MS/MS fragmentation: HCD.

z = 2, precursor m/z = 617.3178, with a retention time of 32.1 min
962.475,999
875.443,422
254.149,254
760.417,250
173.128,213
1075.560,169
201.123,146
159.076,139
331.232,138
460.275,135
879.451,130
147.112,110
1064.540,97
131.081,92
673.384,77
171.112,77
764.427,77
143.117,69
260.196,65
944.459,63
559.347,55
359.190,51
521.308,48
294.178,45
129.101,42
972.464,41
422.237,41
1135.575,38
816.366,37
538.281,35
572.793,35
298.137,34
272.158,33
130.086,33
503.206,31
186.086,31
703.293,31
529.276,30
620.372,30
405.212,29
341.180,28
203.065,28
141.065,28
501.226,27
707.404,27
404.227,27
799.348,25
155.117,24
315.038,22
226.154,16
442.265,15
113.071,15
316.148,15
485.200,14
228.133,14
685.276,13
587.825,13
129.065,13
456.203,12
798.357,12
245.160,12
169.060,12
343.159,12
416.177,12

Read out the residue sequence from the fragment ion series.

Precursor neutral mass is 1232.621 Da (m/z 617.3178, charge state 2+).

y ions read from the C-terminal end; the starting point is water plus a proton (19.018):
y1 147.112: +128.094 = K
y2 260.196: +113.084 = L/I
y3 331.232: +71.036 = A
y4 460.275: +129.043 = E
y5 559.347: +99.072 = V
y6 673.384: +114.037 = N
y7 760.417: +87.033 = S
y8 875.443: +115.026 = D
y9 962.475: +87.032 = S
y10 1075.560: +113.085 = L/I
Taking the last y ion from MH+ leaves 158.07 = tentatively A + S, or G + T, order unknown

Here is the b series, read from the N-terminus and starting from a proton (1.007):
b2 159.076: +158.069 = tentatively A + S, or G + T, order unknown
b3 272.158: +113.082 = L/I
b4 359.190: +87.032 = S

Reading, N- to C-terminus: (158.069 Da)LSDSNVEALK (unresolved stretches are given as masses). L = Leu or Ile.

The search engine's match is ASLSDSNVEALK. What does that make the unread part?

AS accounts for the 158.069 gap (calc. 158.069).
Peptide mass: 1232.625 Da (calculated).

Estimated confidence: high
Labelled peaks:
129.101: y1-H2O
130.086: y1-NH3
131.081: a2
141.065: b2-H2O
147.112: y1
159.076: b2
173.128: SL-CO internal
201.123: SL internal
203.065: SD internal
254.149: b3-H2O
260.196: y2
272.158: b3
298.137: LSD-H2O internal
316.148: LSD internal
331.232: y3
341.180: b4-H2O
343.159: NVE internal
359.190: b4
416.177: DSNV internal
442.265: y4-H2O
456.203: b5-H2O
460.275: y4
529.276: y10-H2O++
538.281: y10++
559.347: y5
572.793: y11-H2O++
673.384: y6
760.417: y7
875.443: y8
944.459: y9-H2O
962.475: y9
1075.560: y10